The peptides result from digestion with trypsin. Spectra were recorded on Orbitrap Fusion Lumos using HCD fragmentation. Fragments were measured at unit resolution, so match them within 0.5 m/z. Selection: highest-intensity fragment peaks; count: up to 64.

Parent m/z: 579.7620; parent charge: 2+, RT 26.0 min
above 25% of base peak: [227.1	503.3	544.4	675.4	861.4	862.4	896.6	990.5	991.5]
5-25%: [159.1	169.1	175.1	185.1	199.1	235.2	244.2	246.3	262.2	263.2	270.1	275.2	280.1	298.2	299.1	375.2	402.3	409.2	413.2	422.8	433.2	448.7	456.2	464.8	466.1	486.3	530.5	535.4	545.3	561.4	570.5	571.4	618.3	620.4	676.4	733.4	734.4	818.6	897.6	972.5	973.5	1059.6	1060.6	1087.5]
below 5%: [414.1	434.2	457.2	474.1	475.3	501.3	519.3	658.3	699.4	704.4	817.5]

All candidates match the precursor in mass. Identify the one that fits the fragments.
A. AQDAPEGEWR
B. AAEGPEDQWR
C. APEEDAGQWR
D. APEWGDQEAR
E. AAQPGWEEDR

Option D. b and y ions that find a matching peak: 5 for A, 4 for B, 7 for C, 12 for D and 4 for E.

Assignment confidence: 99%
Interpreted peaks:
ion	m/z
imm. W	159.1
b2	169.1
y1	175.1
y2	246.3
a3	270.1
b3-H2O	280.1
b3	298.2
y3	375.2
a4	456.2
b4-H2O	466.1
y4-NH3	486.3
y4	503.3
y9-H2O++	535.4
y9++	544.4
y5	618.3
y6-NH3	658.3
y6	675.4
y6 isotope	676.4
y7	861.4
y7 isotope	862.4
y8-H2O	972.5
y8	990.5
y8 isotope	991.5
y9	1087.5